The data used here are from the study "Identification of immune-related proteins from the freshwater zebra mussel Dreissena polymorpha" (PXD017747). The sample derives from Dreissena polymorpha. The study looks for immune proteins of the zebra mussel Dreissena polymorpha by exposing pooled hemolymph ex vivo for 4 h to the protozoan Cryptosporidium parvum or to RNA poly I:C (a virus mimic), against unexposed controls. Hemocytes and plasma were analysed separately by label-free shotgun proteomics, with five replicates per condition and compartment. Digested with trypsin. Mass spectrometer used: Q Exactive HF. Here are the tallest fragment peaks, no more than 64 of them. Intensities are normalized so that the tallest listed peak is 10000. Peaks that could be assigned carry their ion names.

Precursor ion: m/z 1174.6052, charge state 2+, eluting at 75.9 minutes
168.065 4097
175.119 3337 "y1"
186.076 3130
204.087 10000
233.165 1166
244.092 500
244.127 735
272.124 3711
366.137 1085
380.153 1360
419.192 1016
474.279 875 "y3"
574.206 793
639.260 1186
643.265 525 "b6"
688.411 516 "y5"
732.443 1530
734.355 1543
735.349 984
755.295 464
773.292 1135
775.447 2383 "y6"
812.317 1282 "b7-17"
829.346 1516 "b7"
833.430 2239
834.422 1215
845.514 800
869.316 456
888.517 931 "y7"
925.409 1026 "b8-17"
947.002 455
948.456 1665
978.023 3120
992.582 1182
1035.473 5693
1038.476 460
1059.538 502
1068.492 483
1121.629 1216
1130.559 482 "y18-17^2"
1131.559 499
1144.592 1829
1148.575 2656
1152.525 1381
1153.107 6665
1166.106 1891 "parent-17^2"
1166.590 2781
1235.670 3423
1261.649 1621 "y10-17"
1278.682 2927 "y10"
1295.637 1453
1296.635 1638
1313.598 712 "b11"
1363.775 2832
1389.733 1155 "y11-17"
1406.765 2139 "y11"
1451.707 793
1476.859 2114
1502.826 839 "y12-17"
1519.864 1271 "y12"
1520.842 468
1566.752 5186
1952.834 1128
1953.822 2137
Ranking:
1) AVQDDNWLKNEFISTIQK[+43.0058]R: 75%
2) AVQDDNWLK[+43.0058]NEFISTIQKR: 10%
Measured neutral mass: 2347.196 Da